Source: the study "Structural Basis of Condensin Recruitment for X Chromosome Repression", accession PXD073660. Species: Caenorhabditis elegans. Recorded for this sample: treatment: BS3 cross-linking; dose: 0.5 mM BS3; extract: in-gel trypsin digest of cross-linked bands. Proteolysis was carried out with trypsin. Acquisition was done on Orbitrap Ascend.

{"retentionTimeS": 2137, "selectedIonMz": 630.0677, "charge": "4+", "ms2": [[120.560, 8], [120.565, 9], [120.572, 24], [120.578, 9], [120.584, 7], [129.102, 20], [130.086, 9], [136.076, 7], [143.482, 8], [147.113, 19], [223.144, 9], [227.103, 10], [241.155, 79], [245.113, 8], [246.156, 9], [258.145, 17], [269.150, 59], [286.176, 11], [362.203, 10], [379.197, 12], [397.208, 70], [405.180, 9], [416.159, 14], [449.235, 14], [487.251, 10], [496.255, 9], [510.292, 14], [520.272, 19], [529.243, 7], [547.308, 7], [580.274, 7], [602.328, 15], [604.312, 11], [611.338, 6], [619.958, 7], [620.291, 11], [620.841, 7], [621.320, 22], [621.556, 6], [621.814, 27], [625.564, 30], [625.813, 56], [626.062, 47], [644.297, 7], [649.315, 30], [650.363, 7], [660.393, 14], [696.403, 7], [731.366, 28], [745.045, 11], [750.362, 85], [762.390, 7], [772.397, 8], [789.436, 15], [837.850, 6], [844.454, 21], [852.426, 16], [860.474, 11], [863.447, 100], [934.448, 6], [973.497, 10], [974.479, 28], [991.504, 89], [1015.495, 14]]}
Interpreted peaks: {"y1-H2O+": 129.102, "y1-NH3+": 130.086, "imm(Y)": 136.076, "y1+": 147.113, "b3-NH3+": 397.208, "y5+": 547.308, "b15+++": 619.958, "b15+++ iso1": 620.291, "prec-H2O++++": 625.564, "prec-NH3++++": 625.813, "prec-NH3++++ iso1": 626.062, "b10++": 644.297, "b5+": 650.363, "y6+": 660.393, "y7+": 789.436, "y8+": 860.474, "y16++": 934.448}
Proposed peptide: DLK[Carbamidomethyl]VHSEEYEKNQAEIEATVK (unlikely, 15%) or DLKVH[Carbamidomethyl]SEEYEKNQAEIEATVK (unlikely, 15%) or D[Carbamidomethyl]LKVHSEEYEKNQAEIEATVK (unlikely, 5%)
The site of the modification is ambiguous.